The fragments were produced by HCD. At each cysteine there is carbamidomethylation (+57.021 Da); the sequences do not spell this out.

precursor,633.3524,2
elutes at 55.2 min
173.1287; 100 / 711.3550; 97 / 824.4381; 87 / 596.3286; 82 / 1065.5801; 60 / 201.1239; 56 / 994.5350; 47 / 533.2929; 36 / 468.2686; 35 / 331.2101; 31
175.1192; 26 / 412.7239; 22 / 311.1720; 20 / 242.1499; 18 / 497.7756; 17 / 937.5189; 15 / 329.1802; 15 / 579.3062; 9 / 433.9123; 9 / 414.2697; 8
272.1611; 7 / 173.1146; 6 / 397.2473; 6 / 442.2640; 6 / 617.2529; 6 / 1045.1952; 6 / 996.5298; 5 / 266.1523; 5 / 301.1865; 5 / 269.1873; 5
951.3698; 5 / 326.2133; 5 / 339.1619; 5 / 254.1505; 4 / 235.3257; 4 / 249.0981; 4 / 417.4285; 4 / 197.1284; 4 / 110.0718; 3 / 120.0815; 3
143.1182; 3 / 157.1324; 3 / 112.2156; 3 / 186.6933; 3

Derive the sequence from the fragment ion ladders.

The precursor is at m/z 633.3524, its charge is 2+, and its neutral mass is 1264.690 Da.

Stepping through the y ions from the C-terminus, beginning from water plus a proton (19.018):
y1 175.1192: +156.1014 = R
y? 331.2101: +156.0909 = perhaps R, or G + V (order unknown)
y? 468.2686: +137.0585 = H
y? 596.3286: +128.0600 = Q
y? 711.3550: +115.0264 = D
y? 824.4381: +113.0831 = L/I
y? 937.5189: +113.0808 = L/I
y? 994.5350: +57.0161 = G
y? 1065.5801: +71.0451 = A
The whole peptide (MH+) lies 200.12 above the last y ion, matching perhaps L/I + S, or T + V (order unknown)

b ions: N-terminus first, starting mass one proton (1.007):
b2 201.1239: +200.1166 = perhaps L/I + S, or T + V (order unknown)
b3 272.1611: +71.0372 = A
b4 329.1802: +57.0191 = G
b5 442.2640: +113.0838 = L/I

That gives [200.1166 Da]AGLLDQH[156.0909 Da]R; these steps do not settle the rest. Mass does not tell L from I, so L stands for either.

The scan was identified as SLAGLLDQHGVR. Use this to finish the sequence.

200.1166 = SL (calculated 200.116)
156.0909 = GV (calculated 156.090)
The peptide's calculated mass is 1264.689 Da.

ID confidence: very high
Assignments: {"immonium H": 110.0718, "a2": 173.1287, "y1": 175.1192, "b2": 201.1239, "int(LAG)": 242.1499, "b3-H2O": 254.1505, "b3": 272.1611, "a4": 301.1865, "b4-H2O": 311.1720, "b4": 329.1802, "y3": 331.2101, "y7++": 412.7239, "a5": 414.2697, "b5": 442.2640, "y4": 468.2686, "y9++": 497.7756, "y10++": 533.2929, "y5-NH3": 579.3062, "y5": 596.3286, "y6": 711.3550, "y7": 824.4381, "y8": 937.5189, "y9": 994.5350, "y10": 1065.5801}